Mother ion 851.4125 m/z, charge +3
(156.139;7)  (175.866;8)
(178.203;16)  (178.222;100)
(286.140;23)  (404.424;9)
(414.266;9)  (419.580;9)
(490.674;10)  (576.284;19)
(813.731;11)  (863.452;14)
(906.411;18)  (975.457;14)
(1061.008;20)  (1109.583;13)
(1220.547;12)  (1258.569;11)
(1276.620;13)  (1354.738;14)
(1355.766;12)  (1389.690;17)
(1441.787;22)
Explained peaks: 576.284 [y4], 906.411 [y7], 1389.690 [y10], 975.457 [y15 2+], 286.140 [b3], 1276.620 [b12], 1258.569 [y9-H2O]
Rank 1: IGDFGLAC(+57.02)TDILQK(+114.04)NTDWTNR
Assignment confidence: probable
Modified residues: carbamidomethylation on C8 and a diglycine remnant of ubiquitin on K14; Chemical formula: C109H170N32O37S; Error: +1.2 ppm; Intensity explained: 29%; Backbone bonds with an ion: 6 of 20; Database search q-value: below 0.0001; Organism: Homo sapiens

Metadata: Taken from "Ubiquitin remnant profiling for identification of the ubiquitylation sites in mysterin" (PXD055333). The origin of the sample is Homo sapiens. The sample: strain: HEK293T; material: cells; genotype: mysterin wild type overexpression; extract: K-ε-GG ubiquitin remnant peptide enrichment. Proteolysis: trypsin. Measured on Orbitrap Fusion Lumos (HCD).